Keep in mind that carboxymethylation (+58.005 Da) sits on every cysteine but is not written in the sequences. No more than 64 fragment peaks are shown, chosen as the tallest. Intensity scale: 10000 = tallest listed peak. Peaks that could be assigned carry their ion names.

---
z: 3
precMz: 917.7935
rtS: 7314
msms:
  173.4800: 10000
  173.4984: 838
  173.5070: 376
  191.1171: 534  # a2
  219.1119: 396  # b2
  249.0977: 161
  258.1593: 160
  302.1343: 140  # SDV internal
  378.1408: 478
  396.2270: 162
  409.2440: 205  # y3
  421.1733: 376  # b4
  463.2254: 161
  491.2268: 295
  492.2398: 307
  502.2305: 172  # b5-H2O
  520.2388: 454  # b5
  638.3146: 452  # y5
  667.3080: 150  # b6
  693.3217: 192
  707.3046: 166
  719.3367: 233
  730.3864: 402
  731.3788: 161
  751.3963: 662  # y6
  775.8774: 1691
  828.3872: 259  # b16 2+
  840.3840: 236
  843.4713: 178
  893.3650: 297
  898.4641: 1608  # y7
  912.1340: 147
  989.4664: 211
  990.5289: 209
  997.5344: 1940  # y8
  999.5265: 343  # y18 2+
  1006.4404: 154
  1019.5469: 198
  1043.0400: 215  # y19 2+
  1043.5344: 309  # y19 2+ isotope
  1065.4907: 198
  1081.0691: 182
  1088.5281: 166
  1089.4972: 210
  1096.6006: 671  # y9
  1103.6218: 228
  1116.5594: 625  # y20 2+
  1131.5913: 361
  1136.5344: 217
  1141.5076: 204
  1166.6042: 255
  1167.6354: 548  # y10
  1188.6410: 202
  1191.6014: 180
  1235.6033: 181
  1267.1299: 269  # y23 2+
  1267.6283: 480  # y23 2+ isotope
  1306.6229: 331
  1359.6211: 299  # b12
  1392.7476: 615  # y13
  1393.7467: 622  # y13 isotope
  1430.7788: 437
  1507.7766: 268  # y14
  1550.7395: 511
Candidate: FASDVFSTNFKDPGAAVVFINDYVK (very high, 99%)
Explained intensity: 37%
From protein: Serpin A3-8 (LOC396685, A0A8D1BH12)
Location: 164-188
Species: Sus scrofa
Neutral mass: 2750.359 Da
Order not shown by the fragments: F1-A2, S3-D4, T8-K11, P13-A15, N21-D22, Y23-K25
Probably co-isolated: WVPFDGDDIQLEFVR (2+), giving y8 1019.55, y10 1191.60, y11 1306.62, y13 1550.74

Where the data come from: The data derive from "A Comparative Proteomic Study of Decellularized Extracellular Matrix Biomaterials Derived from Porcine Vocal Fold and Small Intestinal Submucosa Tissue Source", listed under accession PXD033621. The sample was obtained from Sus scrofa. The study compares the proteomes of decellularized extracellular matrix (dECM) biomaterials from two porcine tissue sources. Native vocal fold tissue, vocal fold dECM, and a commercial small intestinal submucosa dECM were each analysed in six runs. Recorded for this sample: material: vocal fold; treatment: native (not decellularized). Protein cleavage by trypsin. MS instrument: Orbitrap Fusion.